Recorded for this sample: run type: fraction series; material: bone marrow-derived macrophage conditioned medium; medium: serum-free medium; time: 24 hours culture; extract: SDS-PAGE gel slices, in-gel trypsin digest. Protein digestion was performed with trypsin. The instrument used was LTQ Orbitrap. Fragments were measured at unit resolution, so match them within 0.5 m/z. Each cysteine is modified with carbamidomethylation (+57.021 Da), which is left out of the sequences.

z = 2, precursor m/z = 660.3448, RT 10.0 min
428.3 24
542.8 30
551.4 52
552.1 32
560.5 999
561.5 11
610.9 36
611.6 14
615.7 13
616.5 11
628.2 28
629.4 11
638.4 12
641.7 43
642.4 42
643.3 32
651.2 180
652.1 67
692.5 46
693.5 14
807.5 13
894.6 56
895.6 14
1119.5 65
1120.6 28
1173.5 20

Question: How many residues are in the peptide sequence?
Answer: Its length is 13 residues.

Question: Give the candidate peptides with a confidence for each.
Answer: VTPQSDGSSSKVK (firm, 99%)

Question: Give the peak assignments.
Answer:
y(11)-H2O²⁺ 551.4
y(11)²⁺ 560.5
y(12)²⁺ 610.9
b(6) 628.2
b(6) 13C 629.4
parent-H2O²⁺ 651.2
y(7) 692.5
y(7) 13C 693.5
y(9) 894.6
y(9) 13C 895.6
y(11) 1119.5
y(11) 13C 1120.6

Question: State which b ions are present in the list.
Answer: b6.

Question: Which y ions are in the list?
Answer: y7, y9, y11 and y12.

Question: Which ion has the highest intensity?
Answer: mz=560.5; ion=y(11)²⁺; description=the last 11 residues (PQSDGSSSKVK), charge 2+